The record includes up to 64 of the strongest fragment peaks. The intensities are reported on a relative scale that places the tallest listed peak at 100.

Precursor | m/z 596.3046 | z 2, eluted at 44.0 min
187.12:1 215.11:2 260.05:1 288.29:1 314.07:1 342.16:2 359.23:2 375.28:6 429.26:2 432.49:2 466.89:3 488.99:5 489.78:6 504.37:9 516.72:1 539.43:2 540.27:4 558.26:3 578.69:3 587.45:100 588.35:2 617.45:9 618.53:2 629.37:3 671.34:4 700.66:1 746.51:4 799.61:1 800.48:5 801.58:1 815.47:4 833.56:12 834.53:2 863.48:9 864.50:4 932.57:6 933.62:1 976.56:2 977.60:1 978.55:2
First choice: QMVSELESLR
Estimated confidence: 99%
Modified residues: none
Formula: C49H86N14O18S
Calculated mass: 1190.5965 Da
Error: -1.6 ppm
Matched intensity: 77%
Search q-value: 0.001
Precursor neutral mass: 1190.595 Da
Order taken from the database: Q1-M2, L9-R10
Fragment matches:
187.12 1 ?
215.11 2 ?
260.05 1 ?
288.29 1 y2
314.07 1 ?
342.16 2 b3-NH3
359.23 2 b3
375.28 6 y3
429.26 2 b4-NH3
432.49 2 ?
466.89 3 y8++
488.99 5 ?
489.78 6 ?
504.37 9 y4
516.72 1 ?
539.43 2 ?
540.27 4 ?
558.26 3 b5-NH3
578.69 3 ?
587.45 100 precursor-H2O++
588.35 2 ?
617.45 9 y5
618.53 2 y5 isotope
629.37 3 ?
671.34 4 b6-NH3
700.66 1 ?
746.51 4 y6
799.61 1 ?
800.48 5 b7-NH3
801.58 1 b7-NH3 isotope
815.47 4 y7-H2O
833.56 12 y7
834.53 2 y7 isotope
863.48 9 ?
864.50 4 ?
932.57 6 y8
933.62 1 y8 isotope
976.56 2 ?
977.60 1 ?
978.55 2 ?

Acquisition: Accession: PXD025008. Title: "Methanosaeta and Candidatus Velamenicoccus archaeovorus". Experimental condition: run type: fraction series; organism: Methanosaeta and Candidatus Velamenicoccus archaeovorus (enrichment culture); material: cells; medium: methanogenic medium with limonene as carbon source; fraction: gel slice 10. The enzyme used for digestion was trypsin. Instrument: LTQ Orbitrap Velos; fragmentation: CID. Fragment tolerance: 0.5 m/z.